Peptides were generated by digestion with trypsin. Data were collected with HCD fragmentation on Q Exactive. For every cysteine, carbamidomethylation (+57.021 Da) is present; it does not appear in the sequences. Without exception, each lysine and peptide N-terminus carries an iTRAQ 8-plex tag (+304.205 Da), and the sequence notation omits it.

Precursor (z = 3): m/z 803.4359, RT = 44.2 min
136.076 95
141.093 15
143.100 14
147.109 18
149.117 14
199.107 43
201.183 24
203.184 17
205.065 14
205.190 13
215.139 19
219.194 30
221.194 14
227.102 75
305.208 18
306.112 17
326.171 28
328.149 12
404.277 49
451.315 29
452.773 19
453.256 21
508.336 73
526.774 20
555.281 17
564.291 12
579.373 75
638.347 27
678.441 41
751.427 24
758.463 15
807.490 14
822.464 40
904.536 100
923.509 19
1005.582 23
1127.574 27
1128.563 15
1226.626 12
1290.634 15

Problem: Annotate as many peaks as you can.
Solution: 451.32 -> y1; 508.34 -> y2; 579.37 -> y3; 678.44 -> y4; 807.49 -> y5; 904.54 -> y6; 452.77 -> y6++; 1005.58 -> y7; 404.28 -> b1; 638.35 -> b3; 751.43 -> b4; 822.46 -> b5; 923.51 -> b6; 1127.57 -> b8; 1290.63 -> b9; 758.46 -> b5-CH4SO; 1226.63 -> b9-CH4SO; 199.11 -> int TP; 205.07 -> int M[Oxidation]G; 215.14 -> int IT; 227.10 -> int PE; 306.11 -> int TM[Oxidation]G; 326.17 -> int PEV; 328.15 -> int TPE; 136.08 -> Y immonium

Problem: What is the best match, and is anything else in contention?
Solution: VSM[Oxidation]LATM[Oxidation]GYITPEVAGK [99%]

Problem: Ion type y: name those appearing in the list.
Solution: y1, y2, y3, y4, y5, y6 and y7.